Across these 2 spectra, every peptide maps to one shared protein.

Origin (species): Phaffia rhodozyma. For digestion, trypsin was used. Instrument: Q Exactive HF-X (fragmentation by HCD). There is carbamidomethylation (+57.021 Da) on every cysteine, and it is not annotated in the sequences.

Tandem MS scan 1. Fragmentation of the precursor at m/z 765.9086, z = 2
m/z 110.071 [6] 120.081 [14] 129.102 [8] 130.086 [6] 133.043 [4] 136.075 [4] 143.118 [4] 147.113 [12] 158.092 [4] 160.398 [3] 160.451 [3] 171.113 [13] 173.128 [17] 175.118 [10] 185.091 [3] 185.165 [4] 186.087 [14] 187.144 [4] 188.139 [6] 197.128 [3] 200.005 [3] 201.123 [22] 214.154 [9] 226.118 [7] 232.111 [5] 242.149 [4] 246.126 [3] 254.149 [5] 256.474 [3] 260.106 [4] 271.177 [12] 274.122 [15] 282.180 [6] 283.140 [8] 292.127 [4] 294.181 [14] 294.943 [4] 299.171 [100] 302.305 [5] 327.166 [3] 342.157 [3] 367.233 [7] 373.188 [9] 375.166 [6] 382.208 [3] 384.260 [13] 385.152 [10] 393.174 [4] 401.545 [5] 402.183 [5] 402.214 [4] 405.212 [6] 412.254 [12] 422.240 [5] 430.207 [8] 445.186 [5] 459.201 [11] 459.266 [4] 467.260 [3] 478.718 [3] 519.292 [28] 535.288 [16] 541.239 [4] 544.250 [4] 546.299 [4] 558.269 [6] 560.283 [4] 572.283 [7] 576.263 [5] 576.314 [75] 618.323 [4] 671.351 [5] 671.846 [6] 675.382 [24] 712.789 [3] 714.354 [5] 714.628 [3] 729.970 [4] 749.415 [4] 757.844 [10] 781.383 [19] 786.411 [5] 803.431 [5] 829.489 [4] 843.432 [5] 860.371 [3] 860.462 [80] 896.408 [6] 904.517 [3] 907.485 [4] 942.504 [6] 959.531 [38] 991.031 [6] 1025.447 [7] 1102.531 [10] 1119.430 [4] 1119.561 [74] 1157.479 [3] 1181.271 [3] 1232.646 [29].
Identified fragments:
147.113,y1
294.181,y2
422.240,y3
519.292,y4
576.314,y5
675.382,y6
860.462,y8
959.531,y9
1119.561,y10
560.283,y10²⁺
1232.646,y11
171.113,b2
299.171,b3
412.254,b4
572.283,b5
671.351,b6
129.102,y1-H2O
130.086,y1-NH3
405.212,y3-NH3
786.411,y7-NH3
843.432,y8-NH3
942.504,y9-NH3
1102.531,y10-NH3
143.118,a2
271.177,a3
384.260,a4
158.092,internal-GQ-CO
186.087,internal-GQ
214.154,internal-QI-CO
226.118,internal-PQ
232.111,internal-CV-CO
242.149,internal-QI
246.126,internal-IC-CO
254.149,internal-VGP
260.106,internal-CV
274.122,internal-IC
283.140,internal-GPQ
373.188,internal-ICV
382.208,internal-QVGP
402.183,internal-QIC
430.207,internal-GPQF
445.186,internal-CVGQ
459.201,internal-GQIC
120.081,imm(F)
133.043,imm(C(cam))
Sequences that fit:
1) LGQICVGQVGPQFK [very high, 99%]

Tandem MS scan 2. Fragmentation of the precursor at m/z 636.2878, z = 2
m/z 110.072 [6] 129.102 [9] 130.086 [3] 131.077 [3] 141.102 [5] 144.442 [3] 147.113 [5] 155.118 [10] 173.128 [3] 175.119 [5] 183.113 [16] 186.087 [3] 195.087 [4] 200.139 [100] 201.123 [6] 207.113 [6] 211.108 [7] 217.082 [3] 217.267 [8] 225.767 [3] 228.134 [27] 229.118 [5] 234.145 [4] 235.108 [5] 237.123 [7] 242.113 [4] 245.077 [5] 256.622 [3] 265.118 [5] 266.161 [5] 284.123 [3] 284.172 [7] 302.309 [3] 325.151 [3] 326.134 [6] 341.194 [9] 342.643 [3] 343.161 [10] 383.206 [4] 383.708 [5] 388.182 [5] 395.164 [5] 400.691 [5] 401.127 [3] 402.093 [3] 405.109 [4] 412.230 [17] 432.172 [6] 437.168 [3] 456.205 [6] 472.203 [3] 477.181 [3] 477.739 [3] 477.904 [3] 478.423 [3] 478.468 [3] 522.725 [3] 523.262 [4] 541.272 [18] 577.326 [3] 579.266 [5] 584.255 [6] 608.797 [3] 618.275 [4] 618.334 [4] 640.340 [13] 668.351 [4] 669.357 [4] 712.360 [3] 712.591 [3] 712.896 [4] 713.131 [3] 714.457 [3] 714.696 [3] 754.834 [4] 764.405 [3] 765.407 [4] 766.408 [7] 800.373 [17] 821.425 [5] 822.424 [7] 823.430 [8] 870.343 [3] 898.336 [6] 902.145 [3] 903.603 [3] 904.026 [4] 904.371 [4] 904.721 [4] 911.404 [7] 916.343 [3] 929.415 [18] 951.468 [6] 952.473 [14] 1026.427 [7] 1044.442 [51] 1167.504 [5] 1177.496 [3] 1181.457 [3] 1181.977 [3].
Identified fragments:
147.113,y1
284.172,y2
341.194,y3
412.230,y4
541.272,y5
640.340,y6
800.373,y7
400.691,y7²⁺
929.415,y8
1044.442,y9
522.725,y9²⁺
579.266,y10²⁺
228.134,b2
343.161,b3
472.203,b4
129.102,y1-H2O
130.086,y1-NH3
266.161,y2-H2O
523.262,y5-H2O
911.404,y8-H2O
456.205,y8-H2O²⁺
1026.427,y9-H2O
211.108,b2-NH3
325.151,b3-H2O
326.134,b3-NH3
200.139,a2
195.087,internal-GH
201.123,internal-LD-CO
217.082,internal-DE-CO
229.118,internal-LD
245.077,internal-DE
405.109,internal-DEC
110.072,imm(H)
Sequences that fit:
1) NLDECVEAGHK [very high, 99%]

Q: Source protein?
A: Adenosine kinase (A0A0F7SSE1).

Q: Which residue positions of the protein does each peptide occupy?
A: NLDECVEAGHK (320-330), LGQICVGQVGPQFK (331-344).

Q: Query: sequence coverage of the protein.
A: covered=25; length=351 residues; coverage=7%